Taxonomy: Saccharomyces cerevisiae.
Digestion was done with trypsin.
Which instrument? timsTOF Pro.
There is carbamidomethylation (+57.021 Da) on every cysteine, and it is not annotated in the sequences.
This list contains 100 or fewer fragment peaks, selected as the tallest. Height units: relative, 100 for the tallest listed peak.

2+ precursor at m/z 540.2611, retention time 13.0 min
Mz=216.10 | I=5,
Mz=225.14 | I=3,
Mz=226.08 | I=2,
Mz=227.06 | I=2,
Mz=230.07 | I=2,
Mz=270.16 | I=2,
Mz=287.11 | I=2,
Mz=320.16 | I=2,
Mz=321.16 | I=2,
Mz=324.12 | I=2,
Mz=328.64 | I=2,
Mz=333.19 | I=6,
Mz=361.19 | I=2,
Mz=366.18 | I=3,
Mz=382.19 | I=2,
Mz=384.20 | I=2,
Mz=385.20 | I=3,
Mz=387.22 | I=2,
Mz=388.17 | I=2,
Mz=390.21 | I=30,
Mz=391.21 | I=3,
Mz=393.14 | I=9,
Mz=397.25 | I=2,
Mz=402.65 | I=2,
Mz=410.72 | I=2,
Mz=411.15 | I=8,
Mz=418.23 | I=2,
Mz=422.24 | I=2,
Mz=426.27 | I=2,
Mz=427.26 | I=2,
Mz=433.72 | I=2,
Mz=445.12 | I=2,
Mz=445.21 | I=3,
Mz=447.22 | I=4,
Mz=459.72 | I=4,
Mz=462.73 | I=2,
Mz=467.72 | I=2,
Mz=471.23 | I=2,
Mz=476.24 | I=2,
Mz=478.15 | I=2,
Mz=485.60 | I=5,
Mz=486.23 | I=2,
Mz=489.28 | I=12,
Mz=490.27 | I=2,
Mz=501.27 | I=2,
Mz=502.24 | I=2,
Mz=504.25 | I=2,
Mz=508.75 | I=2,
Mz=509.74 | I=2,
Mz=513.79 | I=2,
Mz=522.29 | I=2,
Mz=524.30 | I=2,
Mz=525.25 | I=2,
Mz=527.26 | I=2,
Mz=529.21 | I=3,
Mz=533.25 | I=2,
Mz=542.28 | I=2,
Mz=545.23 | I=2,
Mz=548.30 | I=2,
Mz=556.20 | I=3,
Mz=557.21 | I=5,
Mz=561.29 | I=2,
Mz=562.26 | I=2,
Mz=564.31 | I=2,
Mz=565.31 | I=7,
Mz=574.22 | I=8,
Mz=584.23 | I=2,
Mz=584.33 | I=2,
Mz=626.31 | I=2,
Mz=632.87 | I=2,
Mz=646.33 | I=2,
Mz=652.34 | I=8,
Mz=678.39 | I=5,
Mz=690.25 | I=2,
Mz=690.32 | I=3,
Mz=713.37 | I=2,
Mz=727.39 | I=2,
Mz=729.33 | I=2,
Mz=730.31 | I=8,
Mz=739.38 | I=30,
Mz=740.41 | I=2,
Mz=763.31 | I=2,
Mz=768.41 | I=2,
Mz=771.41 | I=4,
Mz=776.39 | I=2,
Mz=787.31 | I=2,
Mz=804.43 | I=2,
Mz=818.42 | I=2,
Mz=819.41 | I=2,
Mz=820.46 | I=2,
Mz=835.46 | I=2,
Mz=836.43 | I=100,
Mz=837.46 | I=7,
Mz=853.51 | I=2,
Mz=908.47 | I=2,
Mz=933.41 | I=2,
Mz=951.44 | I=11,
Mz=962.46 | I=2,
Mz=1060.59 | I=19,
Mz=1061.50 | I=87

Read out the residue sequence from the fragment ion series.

Precursor m/z 540.2611 at 2+ works out to 1078.508 Da neutral mass.

y series, C-terminal residue first, counted from water plus a proton (19.018):
y2 333.19: +314.17 = maybe K + W; order not shown
y3 390.21: +57.02 = G
y4 489.28: +99.07 = V
y5 652.34: +163.06 = Y
y6 739.38: +87.04 = S
y7 836.43: +97.05 = P
y8 951.44: +115.01 = D
MH+ exceeds the last y ion by 128.07, corresponding to Q

Take a proton (1.007) as the start and read the b series from the N-terminus:
b? 690.32: +689.31 = an unresolved gap
b? 933.41: +243.09 = maybe D + Q, or E + N, or G + W; order not shown
Last b ion to whole peptide (MH+, less water): 128.09 = K

b 933.41 plus y 333.19 differs from the neutral mass plus two protons by 186.08 = W

QDPSYVGWK matches; calculated mass 1078.508 Da.

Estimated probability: 99%
Assigned peaks:
  216.10 a2
  226.08 b2-H2O
  227.06 b2-NH3
  320.16 int(YVG)
  324.12 b3-NH3
  333.19 y2
  361.19 y6-H2O++
  390.21 y3
  411.15 b4-NH3
  447.22 int(PSYV)
  467.72 y8-NH3++
  489.28 y4
  504.25 int(PSYVG)
  574.22 b5-NH3
  652.34 y5
  690.32 b6
  729.33 b7-H2O
  730.31 b7-NH3
  739.38 y6
  818.42 y7-H2O
  819.41 y7-NH3
  836.43 y7
  933.41 b8
  951.44 y8